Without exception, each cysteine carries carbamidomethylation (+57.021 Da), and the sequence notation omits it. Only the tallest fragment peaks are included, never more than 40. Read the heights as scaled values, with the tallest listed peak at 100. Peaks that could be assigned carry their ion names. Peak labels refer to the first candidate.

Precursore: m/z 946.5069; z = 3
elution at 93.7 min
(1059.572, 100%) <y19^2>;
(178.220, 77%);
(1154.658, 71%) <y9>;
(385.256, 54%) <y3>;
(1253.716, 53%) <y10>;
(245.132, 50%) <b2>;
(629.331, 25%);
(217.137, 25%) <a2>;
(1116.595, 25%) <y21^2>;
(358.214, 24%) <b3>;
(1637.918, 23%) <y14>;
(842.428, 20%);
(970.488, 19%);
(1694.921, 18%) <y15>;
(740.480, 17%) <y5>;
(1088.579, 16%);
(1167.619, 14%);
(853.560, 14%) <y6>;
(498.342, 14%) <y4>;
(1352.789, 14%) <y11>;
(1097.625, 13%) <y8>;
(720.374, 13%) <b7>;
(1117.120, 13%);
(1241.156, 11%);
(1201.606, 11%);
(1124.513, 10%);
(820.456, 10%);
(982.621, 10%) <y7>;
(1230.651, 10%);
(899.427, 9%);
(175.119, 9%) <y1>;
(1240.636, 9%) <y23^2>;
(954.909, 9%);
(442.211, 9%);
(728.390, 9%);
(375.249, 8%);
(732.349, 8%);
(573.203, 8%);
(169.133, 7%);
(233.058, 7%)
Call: IMLFTGGPPTQGPGMVVGDELK[GG]IPIR (99%)
Modified residues: a diglycine remnant of ubiquitin on K22
Molecular formula: C127H209N33O36S2
Mass error: +0.3 ppm
Explained intensity: 64%
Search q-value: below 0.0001
Taxon: Homo sapiens

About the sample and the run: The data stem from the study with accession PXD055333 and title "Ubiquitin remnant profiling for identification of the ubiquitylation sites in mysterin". Species sampled: Homo sapiens. Sample conditions: strain: HEK293T; material: cells; genotype: mysterin RING finger and ATPase mutant (H4014N/K2426A/K2775A) overexpression; extract: K-ε-GG ubiquitin remnant peptide enrichment. The proteins had been digested by trypsin. Tandem mass spectra were obtained on Orbitrap Fusion Lumos by means of HCD fragmentation.